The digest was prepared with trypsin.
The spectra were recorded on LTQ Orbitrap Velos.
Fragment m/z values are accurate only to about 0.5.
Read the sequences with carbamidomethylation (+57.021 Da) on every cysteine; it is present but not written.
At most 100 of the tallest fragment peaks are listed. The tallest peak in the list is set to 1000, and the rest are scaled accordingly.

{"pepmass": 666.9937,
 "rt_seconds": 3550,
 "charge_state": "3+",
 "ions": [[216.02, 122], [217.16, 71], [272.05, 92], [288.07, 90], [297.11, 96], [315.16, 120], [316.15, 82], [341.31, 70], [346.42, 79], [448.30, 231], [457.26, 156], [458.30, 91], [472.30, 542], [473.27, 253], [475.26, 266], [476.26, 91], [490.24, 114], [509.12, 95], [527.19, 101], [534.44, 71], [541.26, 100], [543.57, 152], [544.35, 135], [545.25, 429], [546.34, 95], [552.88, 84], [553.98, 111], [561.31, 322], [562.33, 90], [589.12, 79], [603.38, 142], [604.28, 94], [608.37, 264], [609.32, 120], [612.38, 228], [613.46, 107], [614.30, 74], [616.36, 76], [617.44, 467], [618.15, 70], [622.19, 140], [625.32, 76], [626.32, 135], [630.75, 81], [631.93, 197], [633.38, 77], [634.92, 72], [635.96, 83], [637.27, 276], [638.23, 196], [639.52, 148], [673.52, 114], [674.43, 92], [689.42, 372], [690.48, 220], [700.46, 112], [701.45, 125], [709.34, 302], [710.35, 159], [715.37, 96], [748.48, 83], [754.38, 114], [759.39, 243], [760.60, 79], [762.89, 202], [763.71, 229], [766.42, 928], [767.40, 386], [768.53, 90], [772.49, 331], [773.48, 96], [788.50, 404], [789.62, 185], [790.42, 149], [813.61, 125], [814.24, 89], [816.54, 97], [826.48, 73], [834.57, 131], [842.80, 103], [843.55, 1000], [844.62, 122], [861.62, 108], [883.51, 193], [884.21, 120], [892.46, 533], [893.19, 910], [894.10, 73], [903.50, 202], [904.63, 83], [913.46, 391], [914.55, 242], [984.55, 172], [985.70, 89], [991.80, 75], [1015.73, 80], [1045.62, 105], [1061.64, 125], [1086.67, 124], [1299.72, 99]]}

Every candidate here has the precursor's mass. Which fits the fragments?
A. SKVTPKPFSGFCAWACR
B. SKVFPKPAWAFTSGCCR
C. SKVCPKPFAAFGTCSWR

C, peptide SKVCPKPFAAFGTCSWR.

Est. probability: 99%
Peak assignments:
y3 +SWR	448.30
y5 +TC	709.34
y6 +G	766.42
y7 +F	913.46
y8 +A	984.55
y11 +PFA	1299.72
y13++ +PK	762.89
y15++ +VC	892.46
b4	475.26
b6 +PK	700.46
b9 +PFA	1015.73
b10 +A	1086.67
b11++ +F	617.44
b4-H2O or y7++	457.26
y4 or b11-H2O++	608.37
b4 isotope	476.26
y5 isotope	710.35
y6 isotope	767.40
y7 isotope	914.55
y8 isotope	985.70